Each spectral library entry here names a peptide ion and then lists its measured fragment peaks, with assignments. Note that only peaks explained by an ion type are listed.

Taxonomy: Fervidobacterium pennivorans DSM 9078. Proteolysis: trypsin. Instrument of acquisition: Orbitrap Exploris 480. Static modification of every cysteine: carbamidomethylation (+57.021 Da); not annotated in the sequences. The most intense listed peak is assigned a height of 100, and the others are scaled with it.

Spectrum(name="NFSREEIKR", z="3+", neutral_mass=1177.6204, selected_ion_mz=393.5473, masses=[120.081, 158.093, 175.119, 208.653, 234.122, 303.215, 387.872, 415.747, 416.297, 450.258, 450.750, 459.261, 502.224, 532.796], heights=[76, 9, 71, 24, 30, 17, 9, 9, 11, 10, 14, 100, 9, 49], assignment=["immonium F", "y1-NH3", "y1", "y3++", "a2", "y2", "p-NH3+++", "y6++", "y3", "y7-H2O++", "y7-NH3++", "y7++", "int(SREE)", "y8++"])
Reliability: high

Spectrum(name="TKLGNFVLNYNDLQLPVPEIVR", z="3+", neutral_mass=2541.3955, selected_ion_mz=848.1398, masses=[120.081, 136.076, 169.134, 175.119, 197.128, 213.159, 227.103, 228.134, 230.149, 242.150, 278.113, 307.186, 387.268, 393.138, 405.246, 507.183, 596.341, 613.366, 661.363, 690.351, 712.442, 760.432, 809.488, 873.528, 922.574, 987.568, 1050.630, 1379.687, 1492.781], heights=[23, 20, 11, 6, 8, 3, 4, 4, 4, 4, 3, 4, 3, 3, 3, 3, 3, 26, 3, 4, 4, 5, 100, 7, 20, 9, 12, 6, 3], assignment=["immonium F", "immonium Y", "int(PV-CO)", "y1", "int(PV)", "int(VL)", "int(PE)", "int(LN)", "b2", "int(LQ)", "int(NY)", "y5++", "y3", "int(YND)", "y7++", "int(NYND)", "y5-NH3", "y5", "b6", "b12++", "y6", "b7", "y7", "b8", "y8", "b9", "y9", "b12", "b13"])
Reliability: high

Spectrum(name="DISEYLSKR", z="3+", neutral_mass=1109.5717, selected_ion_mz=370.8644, masses=[136.076, 175.119, 189.087, 199.072, 201.123, 216.134, 217.082, 229.118, 249.159, 252.169, 277.156, 303.214, 333.701, 373.220, 380.147, 389.216, 390.246, 398.220, 432.732, 441.738, 485.322, 486.305, 503.330, 648.383, 649.366, 666.393, 795.435], heights=[30, 14, 35, 1, 100, 2, 26, 4, 6, 2, 2, 3, 16, 3, 6, 7, 30, 2, 1, 18, 1, 1, 27, 1, 2, 47, 4], assignment=["immonium Y", "y1", "int(SE-CO)", "int(SE-H2O)", "a2", "int(SK)", "int(SE)", "b2", "int(YL-CO)", "y4++", "int(YL)", "y2", "y5++", "y3-NH3", "int(SEY)", "y6-H2O++", "y3", "y6++", "y7-H2O++", "y7++", "y4-H2O", "y4-NH3", "y4", "y5-H2O", "y5-NH3", "y5", "y6"])
Reliability: high